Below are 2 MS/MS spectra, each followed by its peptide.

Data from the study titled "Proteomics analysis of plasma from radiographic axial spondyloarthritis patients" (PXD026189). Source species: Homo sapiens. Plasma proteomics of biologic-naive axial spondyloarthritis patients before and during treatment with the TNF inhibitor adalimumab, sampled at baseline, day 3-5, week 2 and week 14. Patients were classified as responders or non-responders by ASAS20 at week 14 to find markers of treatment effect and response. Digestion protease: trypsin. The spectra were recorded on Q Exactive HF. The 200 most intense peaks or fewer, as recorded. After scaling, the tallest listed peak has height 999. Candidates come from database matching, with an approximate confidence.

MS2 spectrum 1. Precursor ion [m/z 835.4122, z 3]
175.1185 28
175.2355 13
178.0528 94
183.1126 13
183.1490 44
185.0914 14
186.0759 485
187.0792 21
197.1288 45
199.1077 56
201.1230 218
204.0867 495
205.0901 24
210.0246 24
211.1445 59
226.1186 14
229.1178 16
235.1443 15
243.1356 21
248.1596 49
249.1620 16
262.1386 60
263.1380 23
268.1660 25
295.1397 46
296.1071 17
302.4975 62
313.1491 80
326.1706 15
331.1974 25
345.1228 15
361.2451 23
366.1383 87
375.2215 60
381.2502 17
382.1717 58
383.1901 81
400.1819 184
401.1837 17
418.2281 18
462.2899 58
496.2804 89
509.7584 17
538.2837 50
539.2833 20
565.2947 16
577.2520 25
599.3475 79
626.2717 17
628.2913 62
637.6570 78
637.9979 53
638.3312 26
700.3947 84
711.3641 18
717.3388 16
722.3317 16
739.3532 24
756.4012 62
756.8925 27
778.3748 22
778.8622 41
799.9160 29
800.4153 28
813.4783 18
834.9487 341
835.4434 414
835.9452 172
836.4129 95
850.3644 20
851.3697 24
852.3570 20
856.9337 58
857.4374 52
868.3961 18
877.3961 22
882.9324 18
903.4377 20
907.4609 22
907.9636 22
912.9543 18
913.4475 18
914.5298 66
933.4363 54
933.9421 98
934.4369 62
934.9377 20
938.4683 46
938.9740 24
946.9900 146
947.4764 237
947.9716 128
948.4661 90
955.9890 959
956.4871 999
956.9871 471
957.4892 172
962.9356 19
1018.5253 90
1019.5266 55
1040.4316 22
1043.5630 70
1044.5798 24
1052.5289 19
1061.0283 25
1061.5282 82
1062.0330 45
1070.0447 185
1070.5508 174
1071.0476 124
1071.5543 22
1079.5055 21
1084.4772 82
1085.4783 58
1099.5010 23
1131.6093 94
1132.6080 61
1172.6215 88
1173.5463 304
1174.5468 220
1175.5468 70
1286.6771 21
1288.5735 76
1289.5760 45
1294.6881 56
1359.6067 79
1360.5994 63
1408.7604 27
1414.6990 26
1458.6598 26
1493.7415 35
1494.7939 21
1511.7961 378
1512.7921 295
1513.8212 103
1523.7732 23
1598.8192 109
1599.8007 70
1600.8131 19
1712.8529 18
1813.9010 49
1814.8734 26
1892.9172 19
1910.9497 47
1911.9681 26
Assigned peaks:
* 248.1596 = y2
* 361.2451 = y3
* 462.2899 = y4
* 599.3475 = y5
* 700.3947 = y6
* 813.4783 = y7
* 914.5298 = y8
* 1043.5630 = y9
* 1172.6215 = y10
* 1511.7961 = y13
* 756.4012 = y13^2
* 1598.8192 = y14
* 799.9160 = y14^2
* 1712.8529 = y15
* 856.9337 = y15^2
* 1813.9010 = y16
* 907.4609 = y16^2
* 1910.9497 = y17
* 955.9890 = y17^2
* 637.6570 = y17^3
* 628.2913 = b6
* 946.9900 = y17-18^2
* 947.4764 = y17-17^2
* 1079.5055 = b10-17
* 201.1230 = a2
* 186.0759 = ox HexNAc-H2O
* 204.0867 = ox HexNAc
* 366.1383 = ox HexHexNAc
* 1070.0447 = Y0^2
* 183.1490 = int(IP-28)
* 185.0914 = int(SP)
* 199.1077 = int(PT)
* 211.1445 = int(IP)
* 295.1397 = int(PTN-18)
* 313.1491 = int(PTN)
* 400.1819 = int(PTNS)
* 626.2717 = int(PTNSPE)
* 187.0792 = ox HexNAc-H2O 13C
* 205.0901 = ox HexNAc 13C
* 249.1620 = y2 13C
* 401.1837 = int(PTNS) 13C
* 800.4153 = y14^2 13C
* 857.4374 = y15^2 13C
* 907.9636 = y16^2 13C
* 947.9716 = y17-17^2 13C
* 948.4661 = y17-17^2 13C2
* 956.4871 = y17^2 13C
* 956.9871 = y17^2 13C2
* 957.4892 = y17^2 13C3
* 1070.5508 = Y0^2 13C
* 1071.0476 = Y0^2 13C2
* 1071.5543 = Y0^2 13C3
* 1512.7921 = y13 13C
* 1911.9681 = y17 13C
Shortlist:
1) DIPTNSPELEETLTHTITK plus O-linked sugar of composition HexNAc1Hex1 (+365.132 Da), site not determined (90%)

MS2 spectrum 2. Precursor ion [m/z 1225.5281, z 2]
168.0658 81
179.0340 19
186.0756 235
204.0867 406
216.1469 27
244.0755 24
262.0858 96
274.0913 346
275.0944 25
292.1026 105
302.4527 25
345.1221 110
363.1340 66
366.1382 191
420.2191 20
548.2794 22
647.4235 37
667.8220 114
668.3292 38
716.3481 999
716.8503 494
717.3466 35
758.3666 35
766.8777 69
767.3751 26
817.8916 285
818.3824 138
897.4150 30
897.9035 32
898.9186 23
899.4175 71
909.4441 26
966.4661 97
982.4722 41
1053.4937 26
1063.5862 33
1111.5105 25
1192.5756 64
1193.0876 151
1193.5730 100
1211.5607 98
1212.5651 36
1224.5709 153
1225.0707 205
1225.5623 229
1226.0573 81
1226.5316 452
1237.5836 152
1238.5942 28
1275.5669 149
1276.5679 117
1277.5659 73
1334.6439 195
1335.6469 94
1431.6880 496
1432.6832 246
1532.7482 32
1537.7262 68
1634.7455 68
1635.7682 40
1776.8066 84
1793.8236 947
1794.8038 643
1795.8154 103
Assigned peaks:
* 548.2794 = y4
* 909.4441 = y7
* 966.4661 = y8
* 1053.4937 = y9
* 1237.5836 = y11
* 1334.6439 = y12
* 667.8220 = y12^2
* 1431.6880 = y13
* 716.3481 = y13^2
* 1532.7482 = y14
* 766.8777 = y14^2
* 262.0858 = b2
* 363.1340 = b3
* 758.3666 = y14-17^2
* 244.0755 = b2-18
* 345.1221 = b3-18
* 168.0658 = ox HexNAc-2H2O
* 186.0756 = ox HexNAc-H2O
* 204.0867 = ox HexNAc
* 274.0913 = ox NeuAc-H2O
* 292.1026 = ox NeuAc
* 366.1382 = ox HexHexNAc
* 897.4150 = Y0^2
* 1793.8236 = Y0
* 275.0944 = ox NeuAc-H2O 13C
* 668.3292 = y12^2 13C
* 716.8503 = y13^2 13C
* 717.3466 = y13^2 13C2
* 767.3751 = y14^2 13C
* 1238.5942 = y11 13C
* 1335.6469 = y12 13C
* 1432.6832 = y13 13C
Shortlist:
1) C[Carbamidomethyl]TTPPPSSGPTYQC[Carbamidomethyl]LK + O-linked sugar of composition HexNAc1Hex1NeuAc1 (+656.228 Da) (site open) (90%)